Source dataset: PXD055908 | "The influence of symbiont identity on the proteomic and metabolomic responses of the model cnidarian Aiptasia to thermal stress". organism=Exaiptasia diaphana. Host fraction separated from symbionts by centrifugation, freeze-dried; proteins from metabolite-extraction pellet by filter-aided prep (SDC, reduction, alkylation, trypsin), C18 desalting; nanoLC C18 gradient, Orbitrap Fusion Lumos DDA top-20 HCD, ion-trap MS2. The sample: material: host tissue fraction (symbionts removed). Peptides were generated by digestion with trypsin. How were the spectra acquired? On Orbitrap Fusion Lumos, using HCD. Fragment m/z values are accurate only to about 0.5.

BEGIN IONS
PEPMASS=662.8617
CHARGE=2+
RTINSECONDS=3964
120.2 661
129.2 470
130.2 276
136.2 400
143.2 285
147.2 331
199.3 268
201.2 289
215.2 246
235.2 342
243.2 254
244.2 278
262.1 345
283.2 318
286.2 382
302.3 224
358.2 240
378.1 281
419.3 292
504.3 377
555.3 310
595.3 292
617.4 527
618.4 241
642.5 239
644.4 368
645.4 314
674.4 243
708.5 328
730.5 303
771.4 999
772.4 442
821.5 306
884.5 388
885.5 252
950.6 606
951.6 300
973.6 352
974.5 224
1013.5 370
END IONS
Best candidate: [+57.0215]-M[+15.9949]GIEILSFTIK
Conf.: moderate, 70%
Also possible: none in contention
Precursor neutral mass: 1323.709 Da
Ion assignments: 120.2 -> Imm-F, 129.2 -> y1-H2O, 147.2 -> y1, 243.2 -> y2-NH3, 244.2 -> b2-H2O, 262.1 -> b2, 358.2 -> b3-NH3, 504.3 -> b4, 595.3 -> y5, 617.4 -> b5, 618.4 -> b5 iso1, 708.5 -> y6, 730.5 -> b6, 821.5 -> y7, 950.6 -> y8, 951.6 -> y8 iso1